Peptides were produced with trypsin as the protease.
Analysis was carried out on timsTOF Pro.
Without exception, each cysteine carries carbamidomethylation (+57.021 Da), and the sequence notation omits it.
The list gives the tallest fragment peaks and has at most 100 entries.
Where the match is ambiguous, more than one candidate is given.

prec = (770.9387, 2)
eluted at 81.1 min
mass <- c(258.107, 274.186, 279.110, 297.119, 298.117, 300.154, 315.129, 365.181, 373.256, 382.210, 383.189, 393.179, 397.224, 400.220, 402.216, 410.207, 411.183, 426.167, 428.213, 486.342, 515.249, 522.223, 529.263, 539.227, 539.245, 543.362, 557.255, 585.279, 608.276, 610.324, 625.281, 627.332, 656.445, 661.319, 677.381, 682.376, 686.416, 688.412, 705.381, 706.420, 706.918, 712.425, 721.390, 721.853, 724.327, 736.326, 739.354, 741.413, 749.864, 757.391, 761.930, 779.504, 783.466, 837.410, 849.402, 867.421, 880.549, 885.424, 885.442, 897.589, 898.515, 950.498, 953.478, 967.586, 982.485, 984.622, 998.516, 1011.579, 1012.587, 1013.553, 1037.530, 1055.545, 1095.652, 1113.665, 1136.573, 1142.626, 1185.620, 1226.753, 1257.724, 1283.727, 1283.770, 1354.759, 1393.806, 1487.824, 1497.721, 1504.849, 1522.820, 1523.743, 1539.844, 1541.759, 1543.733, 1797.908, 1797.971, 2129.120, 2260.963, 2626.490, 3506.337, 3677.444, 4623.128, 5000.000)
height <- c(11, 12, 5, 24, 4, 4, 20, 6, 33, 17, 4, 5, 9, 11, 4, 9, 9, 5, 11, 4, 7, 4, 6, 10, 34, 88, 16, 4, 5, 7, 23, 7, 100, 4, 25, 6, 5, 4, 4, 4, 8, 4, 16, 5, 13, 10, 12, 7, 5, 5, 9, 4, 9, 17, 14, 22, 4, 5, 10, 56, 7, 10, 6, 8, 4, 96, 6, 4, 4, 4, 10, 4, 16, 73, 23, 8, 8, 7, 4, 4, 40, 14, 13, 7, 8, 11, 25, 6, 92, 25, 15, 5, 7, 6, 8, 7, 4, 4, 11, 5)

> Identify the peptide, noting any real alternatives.
EQGLESQLLGIVVR (confidence 0.99)

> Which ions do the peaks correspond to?
656.445 y6
984.622 y9
543.362 y5
1113.665 y10
897.589 y8
1283.770 y12
539.245 b5-H2O
373.256 y3
297.119 b3-H2O
867.421 b8-H2O
315.129 b3
1095.652 y10-H2O
557.255 b5
1393.806 y13-H2O
274.186 y2
428.213 b4
400.220 a4
258.107 b2
1037.530 b10-H2O
410.207 b4-H2O
411.183 b4-NH3
761.930 precursor-H2O^2+
967.586 y9-NH3
1226.753 y11
529.263 a5
998.516 b9
885.424 b8
486.342 y4
880.549 y8-NH3
1055.545 b10
706.420 y13^2+
300.154 int GLE
Probable second peptide in the scan: ASMIWIIGEYAER [z=2] - y6 724.327, y7 837.410, y8 950.498, y9 1136.573